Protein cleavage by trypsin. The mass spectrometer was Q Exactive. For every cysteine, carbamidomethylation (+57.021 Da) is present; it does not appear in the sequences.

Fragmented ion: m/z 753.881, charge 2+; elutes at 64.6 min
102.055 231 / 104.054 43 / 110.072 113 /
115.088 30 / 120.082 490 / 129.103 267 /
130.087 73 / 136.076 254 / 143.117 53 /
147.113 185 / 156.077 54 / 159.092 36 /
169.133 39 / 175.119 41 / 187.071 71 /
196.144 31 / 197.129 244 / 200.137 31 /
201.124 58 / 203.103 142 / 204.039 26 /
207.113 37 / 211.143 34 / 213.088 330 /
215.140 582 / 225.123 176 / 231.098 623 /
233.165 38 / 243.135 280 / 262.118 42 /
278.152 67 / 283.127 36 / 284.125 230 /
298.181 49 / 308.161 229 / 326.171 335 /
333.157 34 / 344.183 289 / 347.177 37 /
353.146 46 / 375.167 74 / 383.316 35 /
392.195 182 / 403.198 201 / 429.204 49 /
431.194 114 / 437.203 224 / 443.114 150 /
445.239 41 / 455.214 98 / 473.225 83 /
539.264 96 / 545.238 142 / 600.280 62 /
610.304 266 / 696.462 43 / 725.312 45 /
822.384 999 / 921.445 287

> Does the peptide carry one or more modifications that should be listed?
No, there is none to report.

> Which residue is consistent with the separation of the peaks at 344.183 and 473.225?
Observed 129.042, residue mass 129.043, matched to glutamate (E).

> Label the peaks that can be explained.
147.113 y1; 278.152 y2; 392.195 y3; 539.264 y4; 610.304 y5; 822.384 y7; 921.445 y8; 243.135 b2; 344.183 b3; 473.225 b4; 129.103 y1-H2O; 130.087 y1-NH3; 375.167 y3-NH3; 225.123 b2-H2O; 326.171 b3-H2O; 455.214 b4-H2O; 102.055 a1; 215.140 a2; 169.133 int VP-CO; 187.071 int DA; 197.129 int VP; 203.103 int TE-CO; 213.088 int PD; 231.098 int TE; 262.118 int FN; 284.125 int PDA; 333.157 int AFN; 431.194 int PDAF; 545.238 int PDAFN; 104.054 M immonium; 120.082 F immonium

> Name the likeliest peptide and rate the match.
* ELTELVPDAFNMK (confident, 99%)

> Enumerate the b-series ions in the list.
b2, b3 and b4.